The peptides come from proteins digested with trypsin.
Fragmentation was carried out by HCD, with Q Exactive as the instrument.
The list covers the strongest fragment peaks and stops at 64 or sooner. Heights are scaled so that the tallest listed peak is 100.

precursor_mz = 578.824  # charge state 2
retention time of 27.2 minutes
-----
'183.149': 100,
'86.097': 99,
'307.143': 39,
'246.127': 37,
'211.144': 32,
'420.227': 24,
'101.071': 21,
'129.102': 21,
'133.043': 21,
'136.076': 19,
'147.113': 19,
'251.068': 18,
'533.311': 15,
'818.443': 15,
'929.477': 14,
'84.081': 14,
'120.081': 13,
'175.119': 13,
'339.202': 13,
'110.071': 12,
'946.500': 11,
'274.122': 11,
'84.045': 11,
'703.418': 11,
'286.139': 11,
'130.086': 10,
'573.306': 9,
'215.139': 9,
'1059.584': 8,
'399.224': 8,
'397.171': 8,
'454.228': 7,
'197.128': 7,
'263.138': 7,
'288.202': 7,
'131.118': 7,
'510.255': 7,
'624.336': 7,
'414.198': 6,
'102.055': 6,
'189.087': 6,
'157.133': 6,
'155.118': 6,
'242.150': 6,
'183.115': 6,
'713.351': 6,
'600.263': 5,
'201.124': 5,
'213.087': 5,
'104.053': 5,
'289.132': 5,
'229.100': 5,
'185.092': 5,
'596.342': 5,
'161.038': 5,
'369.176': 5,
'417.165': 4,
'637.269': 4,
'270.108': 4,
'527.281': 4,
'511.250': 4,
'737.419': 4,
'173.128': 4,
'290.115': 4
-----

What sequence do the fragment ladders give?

The precursor at m/z 578.824, charge 2+, has a neutral mass of 1155.633 Da.

Take water plus a proton (19.018) as the start and read the y series from the C-terminus:
y1 147.113: +128.095 = K
y2 307.143: +160.030 = C(+57.02)
y3 420.227: +113.084 = L/I
y4 533.311: +113.084 = L/I
y6 703.418: +170.107 = a gap that may be A + V, or G + L/I (this step gives no order)
y7 818.443: +115.025 = D
y8 946.500: +128.057 = Q
y9 1059.584: +113.084 = L/I
Taking the last y ion from MH+ leaves 97.06 = P

For the b series, read from the N-terminus and start from a proton (1.007):
b2 211.144: +210.137 = a gap that may be L/I + P (this step gives no order)
b3 339.202: +128.058 = Q
b4 454.228: +115.026 = D
b5 511.250: +57.022 = G
b6 624.336: +113.086 = L/I
b7 737.419: +113.083 = L/I
Subtracting water and the last b ion from MH+: 401.21 = a gap of unknown composition

It matches PLQDGIILC[+57.0215]K, which is 1155.632 Da by calculation. Note that the steps do not separate L from I.

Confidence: near certain, 99%
What each peak is: 183.149 (a2+) | 86.097 (imm. L/I) | 307.143 (y2+) | 246.127 (internal-LC[+57.0215]-CO) | 211.144 (b2+) | 420.227 (y3+) | 101.071 (imm. Q) | 129.102 (y1-H2O+) | 133.043 (imm. C(cam)) | 147.113 (y1+) | 533.311 (y4+) | 818.443 (y7+) | 929.477 (y8-NH3+) | 84.081 (imm. K-NH3) | 339.202 (b3+) | 946.500 (y8+) | 274.122 (internal-LC[+57.0215]) | 84.045 (imm. Q-NH3) | 703.418 (y6+) | 286.139 (internal-DGI) | 130.086 (y1-NH3+) | 1059.584 (y9+) | 399.224 (internal-DGII) | 454.228 (b4+) | 624.336 (b6+) | 414.198 (internal-LQDG) | 242.150 (internal-LQ) | 289.132 (y2-H2O+) | 596.342 (a6+) | 511.250 (b5+) | 737.419 (b7+) | 290.115 (y2-NH3+)